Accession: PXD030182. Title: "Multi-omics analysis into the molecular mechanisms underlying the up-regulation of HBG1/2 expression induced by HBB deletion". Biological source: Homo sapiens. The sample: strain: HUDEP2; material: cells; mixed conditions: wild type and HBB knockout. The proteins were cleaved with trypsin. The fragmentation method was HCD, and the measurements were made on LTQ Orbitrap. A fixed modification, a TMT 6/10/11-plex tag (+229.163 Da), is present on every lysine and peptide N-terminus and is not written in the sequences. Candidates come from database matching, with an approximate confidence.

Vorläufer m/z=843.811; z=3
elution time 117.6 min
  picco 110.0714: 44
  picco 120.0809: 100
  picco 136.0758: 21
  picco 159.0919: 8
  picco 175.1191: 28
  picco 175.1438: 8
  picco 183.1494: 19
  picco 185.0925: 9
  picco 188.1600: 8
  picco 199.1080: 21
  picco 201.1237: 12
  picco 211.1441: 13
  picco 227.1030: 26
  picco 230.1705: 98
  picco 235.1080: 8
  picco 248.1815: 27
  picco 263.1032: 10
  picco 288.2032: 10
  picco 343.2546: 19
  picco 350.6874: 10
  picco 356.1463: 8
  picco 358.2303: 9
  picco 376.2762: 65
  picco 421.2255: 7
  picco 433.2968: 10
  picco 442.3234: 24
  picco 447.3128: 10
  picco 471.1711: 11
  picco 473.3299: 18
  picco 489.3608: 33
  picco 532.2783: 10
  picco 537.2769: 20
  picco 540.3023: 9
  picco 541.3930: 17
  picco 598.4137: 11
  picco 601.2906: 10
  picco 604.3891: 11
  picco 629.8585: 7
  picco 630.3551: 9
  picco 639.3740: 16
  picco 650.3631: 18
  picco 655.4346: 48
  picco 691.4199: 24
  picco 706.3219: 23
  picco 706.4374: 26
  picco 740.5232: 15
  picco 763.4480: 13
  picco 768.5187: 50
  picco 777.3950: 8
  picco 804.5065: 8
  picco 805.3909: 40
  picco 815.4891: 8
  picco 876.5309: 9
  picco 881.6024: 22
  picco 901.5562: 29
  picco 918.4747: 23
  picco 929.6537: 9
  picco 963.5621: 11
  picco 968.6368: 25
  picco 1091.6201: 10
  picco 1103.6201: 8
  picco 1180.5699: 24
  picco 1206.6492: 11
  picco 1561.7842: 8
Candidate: LVVGGLLSPEEDQSLLLSQFR (very high)
PTMs: only the fixed ones
Explained intensity: 45%
Backbone bonds with an ion: 16 of 20
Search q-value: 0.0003
Protein's organism: Homo sapiens
Order not fixed by the main ion series: P9-E11, S18-F20
Peak identities:
Imm-F 120.0809
tag ion 230.1705
b6 768.5187
b5 655.4346
y1 175.1191
b8 968.6368
b2 442.3234
b7 881.6024
y4 537.2769
b1 343.2546
y5 650.3631
b3 541.3930
a6 740.5232
y6 763.4480
y10 1206.6492
internal PEED 471.1711
y8 963.5621
b4 598.4137
y9 1091.6201
y7 876.5309
internal PEE 356.1463
y13 1561.7842